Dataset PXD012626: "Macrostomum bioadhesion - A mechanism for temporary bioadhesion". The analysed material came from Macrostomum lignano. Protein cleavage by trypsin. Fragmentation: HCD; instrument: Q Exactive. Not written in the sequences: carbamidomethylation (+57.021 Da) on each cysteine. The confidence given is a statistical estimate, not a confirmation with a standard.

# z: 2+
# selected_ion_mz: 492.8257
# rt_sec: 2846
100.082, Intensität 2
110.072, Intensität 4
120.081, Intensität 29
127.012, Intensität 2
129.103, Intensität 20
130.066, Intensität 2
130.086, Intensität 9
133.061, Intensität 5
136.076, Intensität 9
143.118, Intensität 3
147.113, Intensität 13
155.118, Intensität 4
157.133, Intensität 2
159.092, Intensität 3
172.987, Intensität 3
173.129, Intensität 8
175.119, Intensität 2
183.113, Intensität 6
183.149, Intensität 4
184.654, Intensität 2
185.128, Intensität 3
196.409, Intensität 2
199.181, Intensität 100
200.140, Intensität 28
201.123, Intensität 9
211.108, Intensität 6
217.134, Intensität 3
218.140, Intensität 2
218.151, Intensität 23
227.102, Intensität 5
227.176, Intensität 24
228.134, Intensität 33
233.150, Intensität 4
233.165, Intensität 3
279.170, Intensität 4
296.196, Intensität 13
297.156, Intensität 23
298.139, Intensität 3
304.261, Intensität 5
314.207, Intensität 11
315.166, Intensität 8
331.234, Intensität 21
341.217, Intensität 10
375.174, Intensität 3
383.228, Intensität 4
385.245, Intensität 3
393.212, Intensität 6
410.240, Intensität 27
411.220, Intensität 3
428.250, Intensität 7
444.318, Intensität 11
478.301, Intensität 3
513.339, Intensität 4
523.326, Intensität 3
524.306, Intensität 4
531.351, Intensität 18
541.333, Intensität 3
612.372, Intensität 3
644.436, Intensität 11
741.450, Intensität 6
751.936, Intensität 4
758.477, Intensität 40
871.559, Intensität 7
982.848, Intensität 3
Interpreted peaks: y1 147.113; y2 218.151; y3 331.234; y4 444.318; y5 531.351; y6 644.436; y7 758.477; y8 871.559; b2 227.176; b3 341.217; b5 541.333; y1-H2O 129.103; y1-NH3 130.086; y2-H2O 200.140; y2-NH3 201.123; y3-NH3 314.207; y5-H2O 513.339; y7-NH3 741.450; b5-H2O 523.326; b5-NH3 524.306; a2 199.181; int(LA-CO) 157.133; int(LA) 185.128; int(LN) 228.134; int(NLS-H2O) 297.156; int(NLS) 315.166; int(SLLA) 385.245; int(LNLS) 428.250
Best hit: LLNLSLLAK - 0.99
Calculated monoisotopic mass: 983.6379 Da; Mass error: -1.1 ppm; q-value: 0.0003; Observed mass: 983.637 Da